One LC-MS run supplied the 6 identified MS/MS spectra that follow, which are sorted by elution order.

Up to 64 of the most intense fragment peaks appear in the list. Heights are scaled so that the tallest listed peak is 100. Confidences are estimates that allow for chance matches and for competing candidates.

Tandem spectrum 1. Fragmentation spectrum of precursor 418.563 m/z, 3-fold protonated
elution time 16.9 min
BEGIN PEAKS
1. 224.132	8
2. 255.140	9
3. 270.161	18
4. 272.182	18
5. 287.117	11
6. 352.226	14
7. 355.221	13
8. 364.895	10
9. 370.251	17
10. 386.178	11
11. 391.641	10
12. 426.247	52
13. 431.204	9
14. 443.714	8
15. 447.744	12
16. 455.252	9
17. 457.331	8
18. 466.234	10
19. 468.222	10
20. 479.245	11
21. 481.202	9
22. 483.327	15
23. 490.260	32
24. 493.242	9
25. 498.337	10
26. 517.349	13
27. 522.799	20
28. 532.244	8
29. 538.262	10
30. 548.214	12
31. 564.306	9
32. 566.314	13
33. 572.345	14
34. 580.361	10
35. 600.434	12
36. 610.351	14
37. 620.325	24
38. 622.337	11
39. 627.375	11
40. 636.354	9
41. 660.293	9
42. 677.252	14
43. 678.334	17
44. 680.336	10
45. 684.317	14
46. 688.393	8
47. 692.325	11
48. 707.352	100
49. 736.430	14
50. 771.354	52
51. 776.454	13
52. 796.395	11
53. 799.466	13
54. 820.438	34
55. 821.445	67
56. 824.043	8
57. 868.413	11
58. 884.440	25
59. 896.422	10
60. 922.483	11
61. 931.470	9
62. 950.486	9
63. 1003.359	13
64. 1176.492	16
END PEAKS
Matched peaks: y6 = 684.317, y7 +S = 771.354, y7²⁺ = 386.178, y8 +L = 884.440, b3 +KLQ = 370.251, b4 +L = 483.327, b6 +SG = 627.375, y4-CH4SO = 426.247, y6-CH4SO = 620.325, y7-CH4SO = 707.352, y8-CH4SO = 820.438, b6-NH3 = 610.351
Best hit: KLQLSGHAM(ox)PR
Probability: 0.90
Matched intensity: 36%
Cleavages seen: 4 of 10

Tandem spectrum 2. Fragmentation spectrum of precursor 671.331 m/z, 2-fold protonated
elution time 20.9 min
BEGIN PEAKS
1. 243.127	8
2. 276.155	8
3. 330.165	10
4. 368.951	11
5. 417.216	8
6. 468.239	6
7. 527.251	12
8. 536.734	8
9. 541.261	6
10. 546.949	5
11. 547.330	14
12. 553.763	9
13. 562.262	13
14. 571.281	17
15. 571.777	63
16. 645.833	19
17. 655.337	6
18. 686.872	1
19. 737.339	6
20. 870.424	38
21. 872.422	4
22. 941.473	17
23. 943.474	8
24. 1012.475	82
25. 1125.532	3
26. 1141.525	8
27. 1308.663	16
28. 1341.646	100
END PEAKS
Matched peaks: y2 +EK = 276.155, y7 = 870.424, y8 +A = 941.473, y9 +A = 1012.475, y10 +E = 1141.525, y10²⁺ = 571.281, b3 +SLE = 330.165, y10-H2O²⁺ = 562.262, b6-H2O = 541.261, parent = 1341.646
Best hit: SLEAASEKYSEK
Probability: 0.90
Matched intensity: 59%
Cleavages seen: 5 of 11

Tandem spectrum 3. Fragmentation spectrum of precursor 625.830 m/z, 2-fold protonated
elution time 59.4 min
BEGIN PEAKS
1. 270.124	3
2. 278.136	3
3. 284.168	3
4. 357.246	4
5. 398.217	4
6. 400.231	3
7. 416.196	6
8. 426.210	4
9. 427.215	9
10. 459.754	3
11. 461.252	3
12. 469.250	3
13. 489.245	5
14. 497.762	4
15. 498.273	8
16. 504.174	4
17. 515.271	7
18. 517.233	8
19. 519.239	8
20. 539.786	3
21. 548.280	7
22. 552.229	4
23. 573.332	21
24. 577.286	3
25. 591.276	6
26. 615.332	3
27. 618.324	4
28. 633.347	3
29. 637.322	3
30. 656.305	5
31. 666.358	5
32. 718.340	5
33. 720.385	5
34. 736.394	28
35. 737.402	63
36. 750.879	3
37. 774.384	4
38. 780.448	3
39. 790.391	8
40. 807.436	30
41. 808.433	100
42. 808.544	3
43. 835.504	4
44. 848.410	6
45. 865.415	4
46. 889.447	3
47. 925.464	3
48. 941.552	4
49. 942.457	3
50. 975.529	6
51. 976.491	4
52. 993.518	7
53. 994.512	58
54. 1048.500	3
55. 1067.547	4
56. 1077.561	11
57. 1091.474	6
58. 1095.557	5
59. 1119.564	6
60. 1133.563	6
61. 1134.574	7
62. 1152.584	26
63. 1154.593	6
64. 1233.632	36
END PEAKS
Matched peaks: y5 = 573.332, y6 +Y = 736.394, y7 +A = 807.436, y8 +W = 993.518, b5 = 515.271, y8-NH3 = 976.491, y10-H2O = 1133.563, y10-NH3 = 1134.574, b4-H2O = 426.210
Best hit: VGTWAYNLQAK
Probability: 0.90
Matched intensity: 18%
Cleavages seen: 4 of 10

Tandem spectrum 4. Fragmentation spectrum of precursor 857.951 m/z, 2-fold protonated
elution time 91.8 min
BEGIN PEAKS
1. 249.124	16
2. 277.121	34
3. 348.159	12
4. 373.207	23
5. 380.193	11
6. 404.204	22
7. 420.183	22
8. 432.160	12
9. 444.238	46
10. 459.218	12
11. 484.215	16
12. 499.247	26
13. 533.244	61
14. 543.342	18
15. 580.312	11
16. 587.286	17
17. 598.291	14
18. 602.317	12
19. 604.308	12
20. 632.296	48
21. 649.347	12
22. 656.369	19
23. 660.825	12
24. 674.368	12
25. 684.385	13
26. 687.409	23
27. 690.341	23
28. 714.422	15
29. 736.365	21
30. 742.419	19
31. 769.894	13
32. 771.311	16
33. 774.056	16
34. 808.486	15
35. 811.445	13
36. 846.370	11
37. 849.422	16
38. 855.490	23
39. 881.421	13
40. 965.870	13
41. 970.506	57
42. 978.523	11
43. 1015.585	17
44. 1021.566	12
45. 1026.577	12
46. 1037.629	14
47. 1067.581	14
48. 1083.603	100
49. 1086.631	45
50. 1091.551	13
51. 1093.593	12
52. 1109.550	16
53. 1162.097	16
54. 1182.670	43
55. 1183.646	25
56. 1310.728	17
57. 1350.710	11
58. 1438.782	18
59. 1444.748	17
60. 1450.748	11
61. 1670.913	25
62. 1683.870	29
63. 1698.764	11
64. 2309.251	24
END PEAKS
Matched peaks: y3 +EPK = 373.207, y4 +A = 444.238, y7 +NLA = 742.419, y8 +I = 855.490, y9 +D = 970.506
Best hit: M(ox)IASQVVDINLAAEPK
Probability: 0.90
Matched intensity: 13%
Cleavages seen: 5 of 15

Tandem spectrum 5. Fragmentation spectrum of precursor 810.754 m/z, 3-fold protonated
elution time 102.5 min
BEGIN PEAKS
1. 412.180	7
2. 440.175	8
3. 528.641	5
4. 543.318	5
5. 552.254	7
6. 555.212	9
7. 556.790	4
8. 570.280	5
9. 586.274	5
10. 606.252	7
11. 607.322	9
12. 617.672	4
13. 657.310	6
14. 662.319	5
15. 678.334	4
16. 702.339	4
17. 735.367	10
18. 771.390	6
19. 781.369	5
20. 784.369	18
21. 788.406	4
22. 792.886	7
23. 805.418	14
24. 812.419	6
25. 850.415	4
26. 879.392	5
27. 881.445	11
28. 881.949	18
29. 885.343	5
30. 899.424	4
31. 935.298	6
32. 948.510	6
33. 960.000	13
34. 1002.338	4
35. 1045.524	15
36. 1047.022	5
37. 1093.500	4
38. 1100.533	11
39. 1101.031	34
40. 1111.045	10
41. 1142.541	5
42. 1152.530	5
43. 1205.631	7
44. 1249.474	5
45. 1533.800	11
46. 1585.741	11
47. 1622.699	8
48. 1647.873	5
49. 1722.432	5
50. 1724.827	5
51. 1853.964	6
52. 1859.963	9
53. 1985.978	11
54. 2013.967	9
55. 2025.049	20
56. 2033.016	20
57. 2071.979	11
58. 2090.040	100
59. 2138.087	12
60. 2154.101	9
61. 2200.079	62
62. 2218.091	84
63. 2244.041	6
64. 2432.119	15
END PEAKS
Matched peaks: y5 = 607.322, y8 +IVE = 948.510, y10 +QE = 1205.631, y13 +NTL = 1533.800, y15²⁺ +DI = 881.445, y18 +DGV = 2033.016, y19 +G = 2090.040, y19²⁺ = 1045.524, y20 +Q = 2218.091, b6 = 570.280, b8 +VD = 784.369, y20-CH4SO = 2154.101, y20-H2O = 2200.079, y20-H2O²⁺ = 1100.533, y20-NH3²⁺ = 1101.031, b20-H2O = 2138.087, y15²⁺ isotope = 881.949
Best hit: VIQGDGVDINTLQEIVEGM(ox)KQK
Probability: 0.90
Matched intensity: 57%
Cleavages seen: 10 of 21

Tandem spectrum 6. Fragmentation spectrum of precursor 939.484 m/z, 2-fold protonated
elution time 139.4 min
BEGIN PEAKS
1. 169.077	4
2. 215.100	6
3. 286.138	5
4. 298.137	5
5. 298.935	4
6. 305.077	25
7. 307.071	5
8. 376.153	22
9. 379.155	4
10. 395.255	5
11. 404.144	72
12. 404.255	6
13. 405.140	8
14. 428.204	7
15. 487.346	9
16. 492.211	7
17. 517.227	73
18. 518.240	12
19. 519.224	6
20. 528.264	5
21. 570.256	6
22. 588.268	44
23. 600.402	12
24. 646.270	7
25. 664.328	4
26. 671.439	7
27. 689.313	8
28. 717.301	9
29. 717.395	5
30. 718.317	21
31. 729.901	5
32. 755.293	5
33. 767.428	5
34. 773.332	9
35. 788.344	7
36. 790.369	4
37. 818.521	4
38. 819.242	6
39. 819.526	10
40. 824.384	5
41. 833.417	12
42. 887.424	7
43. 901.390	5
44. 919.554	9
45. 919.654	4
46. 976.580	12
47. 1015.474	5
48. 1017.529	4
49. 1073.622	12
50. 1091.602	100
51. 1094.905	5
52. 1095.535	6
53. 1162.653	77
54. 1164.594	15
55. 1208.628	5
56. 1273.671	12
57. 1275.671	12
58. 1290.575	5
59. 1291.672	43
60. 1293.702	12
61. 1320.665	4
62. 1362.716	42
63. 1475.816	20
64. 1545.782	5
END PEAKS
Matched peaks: y5 = 600.402, y6 +A = 671.439, y8 +TF = 919.554, y9 +G = 976.580, b2 +(ac)-M(ox)D = 305.077, b3 +V = 404.144, b4 +L = 517.227, b5 +A = 588.268, b6 +E = 717.301, b7 +A = 788.344, y12-NH3 = 1273.671, b5-H2O = 570.256, a3 = 376.153, a6 = 689.313
Best hit: (ac)-M(ox)DVLAEANGTFALNLLK
Probability: 0.99
Matched intensity: 35%
Cleavages seen: 10 of 16

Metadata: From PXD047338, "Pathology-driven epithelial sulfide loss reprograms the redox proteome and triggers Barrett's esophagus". Sample species: Homo sapiens. Sample conditions: material: esophageal biopsy. Digestion was done with trypsin. Acquisition was done on timsTOF Pro 2.